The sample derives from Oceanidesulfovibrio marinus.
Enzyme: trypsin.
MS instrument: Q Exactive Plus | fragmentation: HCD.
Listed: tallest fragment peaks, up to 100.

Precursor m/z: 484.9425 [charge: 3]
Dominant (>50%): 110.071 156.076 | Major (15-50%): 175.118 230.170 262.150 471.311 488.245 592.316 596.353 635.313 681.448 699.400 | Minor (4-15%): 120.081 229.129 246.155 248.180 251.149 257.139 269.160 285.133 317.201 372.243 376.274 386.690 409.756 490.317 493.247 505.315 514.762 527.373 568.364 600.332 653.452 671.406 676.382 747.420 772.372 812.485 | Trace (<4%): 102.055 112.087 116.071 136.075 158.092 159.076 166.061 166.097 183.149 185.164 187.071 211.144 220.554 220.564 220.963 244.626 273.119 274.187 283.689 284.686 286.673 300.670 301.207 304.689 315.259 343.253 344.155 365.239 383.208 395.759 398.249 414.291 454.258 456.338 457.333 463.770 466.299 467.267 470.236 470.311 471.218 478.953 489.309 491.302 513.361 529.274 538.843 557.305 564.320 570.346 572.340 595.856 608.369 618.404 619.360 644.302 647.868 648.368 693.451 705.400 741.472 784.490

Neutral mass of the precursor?
1451.806 Da, obtained as 3 × (m/z − 1.00728).

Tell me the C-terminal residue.
Arginine, i.e. R.

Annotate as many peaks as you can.
110.071 = immonium H | 112.087 = immonium R-NH3 | 120.081 = immonium F | 158.092 = y(1)-NH3 | 175.118 = y(1) | 183.149 = internal-PI-CO | 211.144 = internal-PI | 230.170 = tag ion | 244.626 = y(4) 2+ | 251.149 = internal-IH | 257.139 = internal-HF-CO | 273.119 = y(2)-NH3 | 285.133 = internal-HF | 301.207 = b(1) | 372.243 = b(2) | 386.690 = y(6) 2+ | 409.756 = b(6) 2+ | 470.236 = y(4)-H2O | 471.218 = y(4)-NH3 | 471.311 = b(3) | 488.245 = y(4) | 568.364 = b(4) | 635.313 = y(5) | 653.452 = a(5) | 681.448 = b(5) | 772.372 = y(6)

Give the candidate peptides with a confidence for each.
(+229.16)-AAVPIHFPTDR, probability 99%